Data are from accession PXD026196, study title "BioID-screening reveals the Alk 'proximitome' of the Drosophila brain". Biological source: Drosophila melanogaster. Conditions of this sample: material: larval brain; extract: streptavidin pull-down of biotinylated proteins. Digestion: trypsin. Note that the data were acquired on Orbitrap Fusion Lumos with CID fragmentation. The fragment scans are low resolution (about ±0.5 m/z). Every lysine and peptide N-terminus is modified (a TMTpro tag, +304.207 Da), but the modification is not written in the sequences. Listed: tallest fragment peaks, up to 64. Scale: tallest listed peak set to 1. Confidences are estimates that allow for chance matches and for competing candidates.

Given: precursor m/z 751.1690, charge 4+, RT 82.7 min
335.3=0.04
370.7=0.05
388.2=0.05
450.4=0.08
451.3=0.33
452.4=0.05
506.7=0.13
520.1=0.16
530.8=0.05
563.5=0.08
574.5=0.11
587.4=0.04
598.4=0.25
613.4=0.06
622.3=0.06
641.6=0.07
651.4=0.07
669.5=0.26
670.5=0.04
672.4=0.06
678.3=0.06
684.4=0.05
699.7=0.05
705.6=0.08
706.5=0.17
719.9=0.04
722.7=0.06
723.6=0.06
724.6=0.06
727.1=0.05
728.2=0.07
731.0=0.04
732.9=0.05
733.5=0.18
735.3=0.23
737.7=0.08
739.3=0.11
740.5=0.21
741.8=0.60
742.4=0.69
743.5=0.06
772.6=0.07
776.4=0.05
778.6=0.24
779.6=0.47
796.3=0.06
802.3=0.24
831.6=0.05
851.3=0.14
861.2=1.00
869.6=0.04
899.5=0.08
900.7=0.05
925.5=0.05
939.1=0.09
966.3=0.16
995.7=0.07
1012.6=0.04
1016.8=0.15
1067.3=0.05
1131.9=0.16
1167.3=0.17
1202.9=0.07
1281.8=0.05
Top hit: MDAYNIIKYPLTTEAAM(ox)K
P(correct): 99%
Alternative assignments: none
Theoretical neutral mass: 3000.6486 Da
Precursor mass error: -0.6 ppm
Backbone bonds with an ion: 13 of 17
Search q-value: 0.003
Organism: Drosophila melanogaster
Fragment ions:
451.3: y1
598.4: y2
669.5: y3
335.3: y3^2+
740.5: y4
869.6: y5
1281.8: y9
641.6: y9^2+
939.1: y11^2+
995.7: y12^2+
622.3: b3
899.5: b5
1012.6: b6
563.5: b7^2+
779.6: b8^2+
861.2: b9^2+
966.3: b11^2+
1016.8: b12^2+
1067.3: b13^2+
1131.9: b14^2+
1167.3: b15^2+
1202.9: b16^2+
651.4: y3-H2O
452.4: y1 isotope
670.5: y3 isotope